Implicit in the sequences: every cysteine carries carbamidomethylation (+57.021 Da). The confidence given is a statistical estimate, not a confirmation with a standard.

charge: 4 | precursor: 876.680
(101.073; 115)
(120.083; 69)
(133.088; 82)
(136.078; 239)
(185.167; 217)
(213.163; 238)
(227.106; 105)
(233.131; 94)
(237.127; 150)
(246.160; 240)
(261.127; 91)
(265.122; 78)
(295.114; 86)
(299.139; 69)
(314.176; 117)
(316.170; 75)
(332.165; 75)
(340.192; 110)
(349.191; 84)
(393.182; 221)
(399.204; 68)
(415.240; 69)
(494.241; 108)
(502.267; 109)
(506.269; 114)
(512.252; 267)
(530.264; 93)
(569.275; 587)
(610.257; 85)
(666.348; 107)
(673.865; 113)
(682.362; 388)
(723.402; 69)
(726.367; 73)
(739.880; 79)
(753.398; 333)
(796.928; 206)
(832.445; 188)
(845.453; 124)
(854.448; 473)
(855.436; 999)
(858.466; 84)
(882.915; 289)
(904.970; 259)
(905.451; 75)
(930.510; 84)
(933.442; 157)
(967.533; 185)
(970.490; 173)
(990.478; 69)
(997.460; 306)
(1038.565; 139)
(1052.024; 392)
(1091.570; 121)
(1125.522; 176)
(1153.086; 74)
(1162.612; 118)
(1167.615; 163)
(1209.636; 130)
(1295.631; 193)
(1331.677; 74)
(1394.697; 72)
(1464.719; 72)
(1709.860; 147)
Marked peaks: y3 = 399.204; y14++ = 882.915; y15++ = 933.442; b2 = 265.122; b3 = 393.182; b4 = 506.269; b7 = 845.453; y5-H2O++ = 316.170; a2 = 237.127; imm. Q = 101.073; imm. Y = 136.078
Putative peptide: TYQLPELPYAYDALTPYIDEETMHLHHDK
Assignment confidence: strong
Molecular formula: C160H231N37O50S | Explained intensity: 15% | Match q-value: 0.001 | Measured neutral mass: 3502.691 Da

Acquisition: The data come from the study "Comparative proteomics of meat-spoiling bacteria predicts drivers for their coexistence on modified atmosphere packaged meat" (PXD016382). Recorded for this sample: material: bacterial cells; medium: meat simulation medium; time: exponential growth phase. The enzyme used for digestion was trypsin. Spectra were recorded on Q Exactive HF-X using HCD fragmentation.